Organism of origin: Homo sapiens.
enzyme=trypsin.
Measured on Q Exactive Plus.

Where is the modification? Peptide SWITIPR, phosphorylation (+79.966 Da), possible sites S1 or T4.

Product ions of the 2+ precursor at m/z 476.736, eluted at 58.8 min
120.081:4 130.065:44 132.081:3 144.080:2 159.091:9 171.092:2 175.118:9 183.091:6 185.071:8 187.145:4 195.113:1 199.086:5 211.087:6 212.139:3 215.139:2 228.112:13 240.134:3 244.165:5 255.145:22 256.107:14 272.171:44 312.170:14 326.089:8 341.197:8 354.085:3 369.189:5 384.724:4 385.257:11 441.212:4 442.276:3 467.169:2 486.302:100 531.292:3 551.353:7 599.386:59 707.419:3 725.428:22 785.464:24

The modification lies on S1, hence S[Phospho]WITIPR. Putting the modification on S1 matches y4 at 486.302, y5 at 599.386 and y6 at 785.464; putting it on T4 does not.

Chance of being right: 99%
Peak assignments: y1 175.118; y2 272.171; y3 385.257; y4 486.302; y5 599.386; y6 785.464; b2 354.085; b3 467.169; y2-NH3 255.145; y6-NH3++ 384.724; b2-H3PO4 256.107; b3-H3PO4 369.189; a2 326.089; internal IT-CO 187.145; internal IT 215.139; imm W 159.091